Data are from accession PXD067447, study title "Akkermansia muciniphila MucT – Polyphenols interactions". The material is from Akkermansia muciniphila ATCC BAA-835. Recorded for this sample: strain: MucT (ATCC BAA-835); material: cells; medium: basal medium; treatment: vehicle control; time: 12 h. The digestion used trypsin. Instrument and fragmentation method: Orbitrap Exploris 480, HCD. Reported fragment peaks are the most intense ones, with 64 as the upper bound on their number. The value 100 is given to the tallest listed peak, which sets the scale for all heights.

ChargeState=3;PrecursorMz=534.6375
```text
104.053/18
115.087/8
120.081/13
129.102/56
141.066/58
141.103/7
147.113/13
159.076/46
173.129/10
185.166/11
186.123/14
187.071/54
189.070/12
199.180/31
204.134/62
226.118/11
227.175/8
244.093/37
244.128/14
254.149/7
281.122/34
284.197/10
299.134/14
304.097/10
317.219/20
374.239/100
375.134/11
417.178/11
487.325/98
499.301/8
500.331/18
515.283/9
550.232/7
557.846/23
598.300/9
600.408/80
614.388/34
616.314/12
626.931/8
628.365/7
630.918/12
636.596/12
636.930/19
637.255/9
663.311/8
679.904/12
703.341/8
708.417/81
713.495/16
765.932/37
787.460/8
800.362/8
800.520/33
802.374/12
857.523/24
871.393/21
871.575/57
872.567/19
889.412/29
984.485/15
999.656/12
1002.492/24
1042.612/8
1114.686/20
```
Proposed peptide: ADGMLDKASILLGLGK (0.99)
PTMs: none
Calculated mass: 1600.8858 Da
Error: +3.0 ppm
Intensity explained: 72%
Backbone bonds with an ion: 14 of 15
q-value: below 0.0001
Organism: Akkermansia muciniphila
Observed mass: 1600.891 Da
Ions assigned:
```text
104.053/18 imm(M)
115.087/8 n/a
120.081/13 n/a
129.102/56 y1-H2O
141.066/58 n/a
141.103/7 n/a
147.113/13 y1
159.076/46 a2
173.129/10 n/a
185.166/11 n/a
186.123/14 y2-H2O
187.071/54 b2
189.070/12 internal GM
199.180/31 internal IL-CO
204.134/62 y2
226.118/11 n/a
227.175/8 internal IL
244.093/37 b3
244.128/14 internal DK
254.149/7 n/a
281.122/34 n/a
284.197/10 internal LLG
299.134/14 n/a
304.097/10 internal DGM
317.219/20 y3
374.239/100 y4
375.134/11 b4
417.178/11 internal DGML
487.325/98 y5
499.301/8 n/a
500.331/18 y10++
515.283/9 n/a
550.232/7 n/a
557.846/23 y11++
598.300/9 n/a
600.408/80 y6
614.388/34 y12++
616.314/12 n/a
626.931/8 n/a
628.365/7 n/a
630.918/12 n/a
636.596/12 n/a
636.930/19 n/a
637.255/9 n/a
663.311/8 n/a
679.904/12 y13++
703.341/8 n/a
708.417/81 y14++
713.495/16 y7
765.932/37 y15++
787.460/8 n/a
800.362/8 n/a
800.520/33 y8
802.374/12 b8
857.523/24 n/a
871.393/21 b9-H2O
871.575/57 n/a
872.567/19 n/a
889.412/29 b9
984.485/15 b10-H2O
999.656/12 y10
1002.492/24 b10
1042.612/8 n/a
1114.686/20 y11
```